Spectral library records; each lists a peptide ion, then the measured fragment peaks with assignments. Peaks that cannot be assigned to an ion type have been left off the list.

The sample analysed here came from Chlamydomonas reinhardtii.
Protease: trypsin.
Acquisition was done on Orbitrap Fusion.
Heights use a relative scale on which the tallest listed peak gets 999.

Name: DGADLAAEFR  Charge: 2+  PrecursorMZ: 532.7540
86.097	999	immonium L/I
120.081	220	immonium F
158.092	149	y1-NH3
173.055	559	b2
244.092	280	b3
322.185	270	y2
359.118	206	b4
451.229	158	y3
522.266	517	y4
593.304	957	y5
706.389	446	y6
821.416	229	y7
Confidence: very high, 99%

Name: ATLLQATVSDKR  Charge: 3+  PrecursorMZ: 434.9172
145.097	497	a2
155.081	254	b2-H2O
173.092	254	b2
175.119	457	y1
303.214	999	y2
328.222	205	int(TLL)
355.234	205	int(LLQ)
452.746	242	y8 2+
505.273	439	y4
604.341	492	y5
705.389	557	y6
776.426	714	y7
Confidence: very high, 99%

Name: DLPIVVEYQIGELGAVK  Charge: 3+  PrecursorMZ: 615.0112
136.076	667	immonium Y
183.149	228	int(LP-CO)
201.123	740	a2
211.144	329	int(LP)
229.117	93	b2
310.212	290	int(PIV)
326.169	94	b3
374.240	108	y4
409.280	88	int(PIVV)
428.215	70	int(QIGE)
439.254	96	b4
487.323	304	y5
538.325	490	b5
673.389	999	y7
786.473	506	y8
897.507	95	y9-NH3
Confidence: very high, 99%

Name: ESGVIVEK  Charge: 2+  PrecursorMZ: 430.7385
129.102	372	y1-H2O
130.086	132	y1-NH3
147.113	278	y1
189.087	80	a2
199.071	168	b2-H2O
244.129	86	int(SGV)
258.144	436	y2-H2O
270.181	107	int(GVI)
276.155	372	y2
342.202	57	int(IVE)
355.160	364	b4-H2O
369.249	60	int(GVIV)
375.223	595	y3
468.245	83	b5-H2O
470.297	56	y4-H2O
488.307	999	y4
587.375	58	y5
644.398	292	y6
Confidence: very high, 99%

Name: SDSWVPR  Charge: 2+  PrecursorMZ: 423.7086
159.092	281	immonium W
175.071	270	a2
175.119	328	y1
197.128	75	int(VP)
203.066	476	b2
246.124	199	int(SW-CO)
255.145	259	y2-NH3
272.087	58	b3-H2O
272.171	641	y2
274.118	258	int(SW)
290.097	69	b3
371.240	792	y3
458.167	64	b4-H2O
557.319	685	y4
644.351	999	y5
759.377	77	y6
Confidence: very high, 99%

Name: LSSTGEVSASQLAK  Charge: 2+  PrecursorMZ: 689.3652
147.113	138	y1
201.123	269	b2
218.150	167	y2
270.145	243	b3-H2O
546.325	273	y5
617.363	313	y6
704.394	999	y7
803.461	646	y8
932.507	177	y9
989.524	839	y10
1090.573	384	y11
1177.604	286	y12
Confidence: very high, 99%